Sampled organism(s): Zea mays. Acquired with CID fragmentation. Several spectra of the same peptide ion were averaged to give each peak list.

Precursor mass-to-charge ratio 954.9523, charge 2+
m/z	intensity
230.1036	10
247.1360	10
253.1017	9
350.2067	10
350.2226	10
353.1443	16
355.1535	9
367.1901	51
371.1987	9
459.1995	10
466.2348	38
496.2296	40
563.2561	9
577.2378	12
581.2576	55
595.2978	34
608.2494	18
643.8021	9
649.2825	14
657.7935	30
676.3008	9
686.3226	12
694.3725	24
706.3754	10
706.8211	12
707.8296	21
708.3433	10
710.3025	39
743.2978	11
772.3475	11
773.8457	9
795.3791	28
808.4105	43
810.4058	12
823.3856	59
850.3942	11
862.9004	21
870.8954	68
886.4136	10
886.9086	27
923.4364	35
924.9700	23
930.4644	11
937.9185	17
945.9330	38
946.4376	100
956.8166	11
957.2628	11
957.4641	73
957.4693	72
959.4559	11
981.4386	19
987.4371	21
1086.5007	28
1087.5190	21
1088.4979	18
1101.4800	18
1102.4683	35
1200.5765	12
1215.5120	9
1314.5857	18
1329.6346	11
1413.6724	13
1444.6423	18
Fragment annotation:
y3 +YGK: 367.1901
y4 +E: 496.2296
y5 +V: 595.2978
y6 +V: 694.3725
y7 +N: 808.4105
y8 +D: 923.4364
y9 +Y: 1086.5007
y15++: 886.4136
b3 +HNT: 353.1443
b4 +L: 466.2348
b5 +D: 581.2576
b6 +E: 710.3025
b7 +I: 823.3856
b9 +YD: 1101.4800
b10 +N: 1215.5120
b10++: 608.2494
b11 +V: 1314.5857
b11++: 657.7935
b12 +V: 1413.6724
b5-H2O: 563.2561
b11-NH3++: 649.2825
a7: 795.3791
precursor-H2O++: 945.9330
precursor-NH3++: 946.4376
int(TLDE): 459.1995
y9 13C: 1087.5190
Match: HNTLDEIYDNVVEYGK
Probability correct: 99%
Mods: none | Elemental formula: C84H125N21O30 | Intensity explained: 53% | Cleavages seen: 12 of 15